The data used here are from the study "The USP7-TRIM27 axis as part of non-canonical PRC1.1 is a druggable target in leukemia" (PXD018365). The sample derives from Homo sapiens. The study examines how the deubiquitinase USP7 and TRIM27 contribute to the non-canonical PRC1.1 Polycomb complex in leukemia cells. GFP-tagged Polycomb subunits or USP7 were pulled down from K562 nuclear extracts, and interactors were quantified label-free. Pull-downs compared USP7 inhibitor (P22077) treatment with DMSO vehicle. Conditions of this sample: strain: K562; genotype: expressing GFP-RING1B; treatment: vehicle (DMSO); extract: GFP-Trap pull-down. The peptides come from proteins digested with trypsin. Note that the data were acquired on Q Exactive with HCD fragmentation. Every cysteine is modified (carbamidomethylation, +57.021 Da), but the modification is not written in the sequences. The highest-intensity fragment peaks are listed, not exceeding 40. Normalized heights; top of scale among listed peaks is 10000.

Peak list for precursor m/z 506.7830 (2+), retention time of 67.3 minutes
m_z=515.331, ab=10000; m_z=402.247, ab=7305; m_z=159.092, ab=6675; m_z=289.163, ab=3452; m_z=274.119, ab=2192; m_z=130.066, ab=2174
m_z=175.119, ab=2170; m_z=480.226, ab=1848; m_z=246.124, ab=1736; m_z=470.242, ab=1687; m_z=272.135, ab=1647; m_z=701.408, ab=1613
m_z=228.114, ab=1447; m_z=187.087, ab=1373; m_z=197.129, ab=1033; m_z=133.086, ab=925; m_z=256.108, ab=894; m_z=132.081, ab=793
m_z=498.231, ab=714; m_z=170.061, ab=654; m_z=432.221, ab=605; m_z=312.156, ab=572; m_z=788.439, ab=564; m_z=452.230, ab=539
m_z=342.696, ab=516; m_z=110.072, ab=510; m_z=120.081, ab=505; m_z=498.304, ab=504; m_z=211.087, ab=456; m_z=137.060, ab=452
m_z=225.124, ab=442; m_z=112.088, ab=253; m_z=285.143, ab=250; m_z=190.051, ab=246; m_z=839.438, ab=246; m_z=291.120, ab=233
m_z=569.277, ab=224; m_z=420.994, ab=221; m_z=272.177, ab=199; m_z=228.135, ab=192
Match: [-17.0265]-QLSWLINR
Estimated confidence: very high, 99%
Alternatives: nothing close
Modified residues: cyclisation to pyroglutamate on the N-terminus; Formula: C47H73N13O12; Calculated monoisotopic mass: 1011.5502 Da; Share of listed intensity explained: 79%; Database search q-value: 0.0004; Protein: Lysine-specific demethylase 2B (KDM2B, Q8NHM5); Residues: 1140-1147
Identified fragments: {"imm R-NH3": 112.088, "imm W": 159.092, "y1+": 175.119, "a2+": 197.129, "b2+": 225.124, "IN internal": 228.135, "SW-CO internal": 246.124, "SW-H2O internal": 256.108, "y2-NH3+": 272.135, "SW internal": 274.119, "y2+": 289.163, "b3+": 312.156, "y5-NH3++": 342.696, "y3+": 402.247, "a4+": 470.242, "b4-H2O+": 480.226, "b4+": 498.231, "y4-NH3+": 498.304, "y4+": 515.331, "y5+": 701.408, "y6+": 788.439}